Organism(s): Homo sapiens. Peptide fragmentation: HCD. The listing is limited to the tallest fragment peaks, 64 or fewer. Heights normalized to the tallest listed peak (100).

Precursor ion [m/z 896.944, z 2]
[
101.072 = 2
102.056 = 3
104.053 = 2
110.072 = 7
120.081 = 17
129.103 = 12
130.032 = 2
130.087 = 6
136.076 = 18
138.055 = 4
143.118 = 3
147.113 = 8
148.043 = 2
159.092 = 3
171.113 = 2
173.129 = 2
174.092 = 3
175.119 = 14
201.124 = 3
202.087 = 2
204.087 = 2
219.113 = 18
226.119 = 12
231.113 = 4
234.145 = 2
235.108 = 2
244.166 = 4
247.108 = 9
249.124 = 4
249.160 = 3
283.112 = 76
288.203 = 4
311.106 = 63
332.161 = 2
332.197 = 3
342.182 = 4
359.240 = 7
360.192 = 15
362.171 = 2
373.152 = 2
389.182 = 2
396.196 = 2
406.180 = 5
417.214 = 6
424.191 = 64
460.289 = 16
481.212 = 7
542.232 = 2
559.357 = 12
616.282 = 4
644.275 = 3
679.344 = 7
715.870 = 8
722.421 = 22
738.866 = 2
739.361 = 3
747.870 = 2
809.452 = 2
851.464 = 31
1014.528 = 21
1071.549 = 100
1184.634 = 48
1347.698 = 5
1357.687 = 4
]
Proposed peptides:
1) DAKMYLGYEYVTAIR (confidence 0.90)
Modified residues: none
Matched intensity: 43%
Bonds covered: 11 of 14
Organism: Homo sapiens
Peak identities: imm(E) 102.056 | imm(M) 104.053 | imm(Y) 136.076 | int(LG-CO) 143.118 | int(LG) 171.113 | int(VT-CO) 173.129 | y1 175.119 | int(VT) 201.124 | y2 288.203 | y3 359.240 | y4 460.289 | y5 559.357 | y6 722.421 | y7 851.464 | y8 1014.528 | y9 1071.549 | y10 1184.634 | y11 1347.698